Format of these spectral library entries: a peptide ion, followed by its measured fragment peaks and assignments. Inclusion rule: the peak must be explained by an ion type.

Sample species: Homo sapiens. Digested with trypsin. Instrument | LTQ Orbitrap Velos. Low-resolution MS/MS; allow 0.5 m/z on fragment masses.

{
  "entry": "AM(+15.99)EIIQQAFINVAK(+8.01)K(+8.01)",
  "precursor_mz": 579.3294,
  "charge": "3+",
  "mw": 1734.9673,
  "data": [[219.0, 3, "b(2)"], [348.1, 3, "b(3)"], [461.1, 3, "b(4)"], [462.2, 1, "b(4) M+1"], [555.7, 12, "y(14) 3+"], [638.4, 21, "b(11) 2+ or y(11) 2+"], [688.4, 2, "y(6)"], [695.0, 22, "y(12) 2+"], [750.5, 6, "y(13)-H2O 2+"], [759.5, 100, "y(13) 2+"], [835.5, 2, "y(7)"], [906.5, 2, "y(8)"]]
}
Chance of being right: 99%

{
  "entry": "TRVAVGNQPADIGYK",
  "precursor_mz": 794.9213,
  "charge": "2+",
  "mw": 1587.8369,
  "data": [[240.1, 5, "b(2)-H2O"], [258.1, 4, "b(2)"], [310.2, 3, "y(2)"], [339.2, 8, "b(3)-H2O"], [357.2, 14, "b(3)"], [367.2, 11, "y(3)"], [410.2, 6, "b(4)-H2O"], [428.2, 6, "b(4)"], [480.3, 43, "y(4)"], [481.3, 14, "y(4) M+1"], [509.3, 14, "b(5)-H2O"], [527.3, 10, "b(5)"], [528.3, 4, "b(5) M+1"], [566.3, 3, "b(6)-H2O"], [595.3, 6, "y(5)"], [680.4, 3, "b(7)-H2O"], [681.4, 3, "b(7)-NH3"], [698.4, 3, "b(7)"], [763.4, 53, "y(7)"], [764.4, 18, "y(7) M+1"], [786.0, 100, "precursor-H2O 2+"], [808.4, 5, "b(8)-H2O"], [826.4, 9, "b(8)"], [874.4, 6, "y(8)-NH3"], [875.5, 3, "y(8)-NH3 M+1"], [891.4, 5, "y(8)"], [892.4, 3, "y(8) M+1"], [994.5, 3, "b(10)"], [1005.5, 13, "y(9)"], [1006.4, 6, "y(9) M+1"], [1045.4, 3, "y(10)-NH3"], [1062.5, 83, "y(10)"], [1063.5, 45, "y(10) M+1"], [1091.5, 13, "b(11)-H2O"], [1109.5, 32, "b(11)"], [1110.5, 16, "b(11) M+1"], [1161.5, 24, "y(11)"], [1162.5, 13, "y(11) M+1"], [1222.6, 8, "b(12)"], [1223.6, 5, "b(12) M+1"], [1232.6, 27, "y(12)"], [1233.6, 17, "y(12) M+1"], [1331.6, 13, "y(13)"], [1332.7, 9, "y(13) M+1"], [1442.7, 4, "b(14)"], [1443.7, 3, "b(14) M+1"]]
}
Chance of being right: 90%

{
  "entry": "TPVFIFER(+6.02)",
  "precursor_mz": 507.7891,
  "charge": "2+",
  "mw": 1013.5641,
  "data": [[171.1, 7, "a(2)"], [199.1, 10, "b(2)"], [280.2, 5, "b(3)-H2O"], [298.2, 20, "b(3)"], [310.2, 4, "y(2)"], [408.6, 12, "y(6) 2+"], [417.3, 6, "a(4)"], [445.2, 16, "b(4)"], [457.2, 100, "y(3)"], [498.5, 74, "precursor-H2O 2+"], [558.3, 10, "b(5)"], [570.3, 55, "y(4)"], [717.4, 82, "y(5)"], [718.4, 10, "y(5) M+1"], [816.4, 40, "y(6)"], [817.4, 6, "y(6) M+1"], [834.4, 3, "b(7)"], [913.5, 3, "y(7)"]]
}
Chance of being right: 99%

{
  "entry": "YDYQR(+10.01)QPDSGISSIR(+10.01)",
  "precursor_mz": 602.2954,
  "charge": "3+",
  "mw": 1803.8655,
  "data": [[185.1, 4, "y(1)"], [251.0, 9, "a(2)"], [279.0, 10, "b(2)"], [385.2, 7, "y(3)"], [432.5, 13, "b(6) 2+"], [471.4, 44, "y(9) 2+"], [472.3, 44, "y(4)"], [509.6, 33, "y(13) 3+"], [538.5, 27, "b(8) 2+"], [585.3, 56, "y(5)"], [642.3, 15, "y(6)"], [658.5, 12, "b(11)-H2O 2+"], [667.4, 19, "b(11) 2+"], [673.4, 12, "y(12)-H2O 2+"], [682.4, 24, "y(12) 2+"], [729.4, 26, "y(7)"], [763.9, 100, "y(13) 2+"], [821.5, 23, "y(14) 2+"], [844.4, 5, "y(8)"], [864.3, 22, "b(6)"], [865.3, 7, "b(6) M+1"], [941.4, 13, "y(9)"], [942.4, 7, "y(9) M+1"], [944.4, 4, "b(7)-NH3"], [1069.5, 8, "y(10)"], [1070.5, 4, "y(10) M+1"]]
}
Chance of being right: 99%